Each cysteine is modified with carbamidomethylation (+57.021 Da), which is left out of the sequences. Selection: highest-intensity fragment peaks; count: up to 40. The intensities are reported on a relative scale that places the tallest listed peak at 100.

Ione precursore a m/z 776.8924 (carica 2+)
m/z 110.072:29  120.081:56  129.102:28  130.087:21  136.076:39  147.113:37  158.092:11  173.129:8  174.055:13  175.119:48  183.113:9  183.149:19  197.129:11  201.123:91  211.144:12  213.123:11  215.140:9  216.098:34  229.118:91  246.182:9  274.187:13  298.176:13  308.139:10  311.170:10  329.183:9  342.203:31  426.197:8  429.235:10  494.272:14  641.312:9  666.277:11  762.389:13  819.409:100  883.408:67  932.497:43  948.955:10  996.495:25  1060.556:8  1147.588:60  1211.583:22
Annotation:
mz,ion
175.12,y1 +R
274.19,y2 +V
494.27,y4 +GY
641.31,y5 +M(+15.99)
883.41,y8 +GNA
996.50,y9 +I
1211.58,y11 +SQ
229.12,b2 +DL
342.20,b3 +I
429.24,b4 +S
158.09,y1-NH3
762.39,y7-CH4SO
819.41,y8-CH4SO
932.50,y9-CH4SO
1060.56,y10-CH4SO
1147.59,y11-CH4SO
201.12,a2
216.10,int(SQ)
311.17,int(ISQ-H2O)
329.18,int(ISQ)
136.08,immonium Y
Potential peptides:
#1 DLISQIGNAM(+15.99)GYVR - near certain
PTMs: oxidation on M10
Intensity explained: 70%
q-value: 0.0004
Neutral mass: 1551.770 Da
Stretches of unproven order: D1-L2, G7-A9, G11-Y12

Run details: Organisms in this study: Spodoptera frugiperda and Trichoplusia ni. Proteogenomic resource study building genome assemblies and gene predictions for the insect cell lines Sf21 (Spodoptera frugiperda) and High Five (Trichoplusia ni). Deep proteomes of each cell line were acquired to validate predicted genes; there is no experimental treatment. Digestion was done with trypsin. These are deconvoluted peaks, so an ion of higher charge, the precursor included, can appear at its 1+ m/z.